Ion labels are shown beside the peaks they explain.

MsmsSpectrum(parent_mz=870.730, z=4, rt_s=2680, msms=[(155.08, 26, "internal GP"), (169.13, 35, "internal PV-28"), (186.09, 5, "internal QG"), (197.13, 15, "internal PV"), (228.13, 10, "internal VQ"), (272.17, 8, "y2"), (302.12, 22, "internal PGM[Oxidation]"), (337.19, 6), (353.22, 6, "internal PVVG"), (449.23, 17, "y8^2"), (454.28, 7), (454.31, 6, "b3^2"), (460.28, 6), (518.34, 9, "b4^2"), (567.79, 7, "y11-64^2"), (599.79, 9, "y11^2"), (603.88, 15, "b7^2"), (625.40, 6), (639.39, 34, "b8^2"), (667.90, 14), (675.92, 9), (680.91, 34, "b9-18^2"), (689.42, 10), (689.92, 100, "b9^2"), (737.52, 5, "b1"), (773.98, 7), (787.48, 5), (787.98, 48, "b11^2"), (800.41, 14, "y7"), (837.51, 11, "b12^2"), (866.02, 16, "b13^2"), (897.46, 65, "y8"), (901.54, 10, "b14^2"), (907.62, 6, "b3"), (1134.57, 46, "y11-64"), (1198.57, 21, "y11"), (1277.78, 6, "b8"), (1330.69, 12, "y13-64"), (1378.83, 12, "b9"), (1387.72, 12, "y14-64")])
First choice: [TMTpro]-K[TMTpro]AVQGGGATPVVGAVQGPVPGM[Oxidation]PPMTQAPR [90%]
Chemical formula: C140[13C]14H257N39[15N]4O43S2
Monoisotopic mass: 3478.9038 Da
Bonds covered: 14 of 29
Source protein: U1 small nuclear ribonucleoprotein A (SNRPA, P09012)
Protein positions: 123-152
Precursor neutral mass: 3478.891 Da

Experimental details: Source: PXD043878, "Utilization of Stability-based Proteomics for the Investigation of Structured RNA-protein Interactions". Sample organism: Homo sapiens. Experimental condition: strain: LNCaP; material: nuclear lysate. For digestion, trypsin was used. The spectra come from Orbitrap Exploris 480, and fragmentation was by HCD.